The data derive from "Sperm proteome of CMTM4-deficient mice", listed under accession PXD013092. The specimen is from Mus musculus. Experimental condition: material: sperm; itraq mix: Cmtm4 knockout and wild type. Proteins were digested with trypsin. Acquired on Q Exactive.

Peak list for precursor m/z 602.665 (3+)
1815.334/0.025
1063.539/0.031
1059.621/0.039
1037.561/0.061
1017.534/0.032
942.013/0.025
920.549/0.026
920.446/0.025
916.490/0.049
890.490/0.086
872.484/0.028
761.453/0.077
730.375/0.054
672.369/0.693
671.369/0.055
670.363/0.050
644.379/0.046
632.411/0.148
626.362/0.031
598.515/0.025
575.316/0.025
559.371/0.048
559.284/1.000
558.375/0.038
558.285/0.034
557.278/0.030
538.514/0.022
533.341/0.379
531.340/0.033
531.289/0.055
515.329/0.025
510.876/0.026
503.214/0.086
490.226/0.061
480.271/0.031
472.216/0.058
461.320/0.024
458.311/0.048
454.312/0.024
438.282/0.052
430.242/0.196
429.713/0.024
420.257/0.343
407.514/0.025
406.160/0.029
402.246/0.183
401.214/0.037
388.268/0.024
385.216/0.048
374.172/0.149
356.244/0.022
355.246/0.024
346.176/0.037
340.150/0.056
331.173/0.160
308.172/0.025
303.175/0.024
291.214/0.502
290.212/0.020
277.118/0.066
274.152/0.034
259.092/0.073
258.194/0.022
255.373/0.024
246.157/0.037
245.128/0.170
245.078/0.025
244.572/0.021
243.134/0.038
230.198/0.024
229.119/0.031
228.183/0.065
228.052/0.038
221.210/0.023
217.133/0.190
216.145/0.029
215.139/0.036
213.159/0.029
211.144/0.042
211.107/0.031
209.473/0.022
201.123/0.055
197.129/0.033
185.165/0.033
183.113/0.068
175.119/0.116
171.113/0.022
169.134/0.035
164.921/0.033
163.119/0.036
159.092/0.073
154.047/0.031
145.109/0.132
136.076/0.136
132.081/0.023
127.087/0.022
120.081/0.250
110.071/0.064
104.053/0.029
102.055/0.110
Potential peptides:
* (itraq4)-ADVEIPFEEVLEK(itraq4) | near certain, 99%
Calculated monoisotopic mass: 1804.9702 Da; Explained intensity: 70%; Bond coverage: 12 of 12; Organism: Mus musculus; Neutral mass: 1804.973 Da; Order not fixed by the main ion series: none
Annotation:
102.06: immonium E
120.08: immonium F
145.11: whole tag
185.17: internal VL-CO
201.12: internal VE-CO
211.11: internal VE-H2O
211.14: internal IP
213.16: internal VL
215.14: internal EI-CO
216.15: b1
217.13: internal PF-CO
229.12: internal VE
243.13: internal EI
245.13: internal PF
259.09: internal EE
277.12: internal FE
291.21: y1
303.18: a2
331.17: b2
374.17: internal PFE
402.25: a3
406.16: internal FEE
420.26: y2
430.24: b3
503.21: internal PFEE
515.33: y3-H2O
531.29: a4
533.34: y3
559.28: b4
632.41: y4
672.37: b5
761.45: y5
872.48: y6-H2O
890.49: y6
916.49: b7
1037.56: y7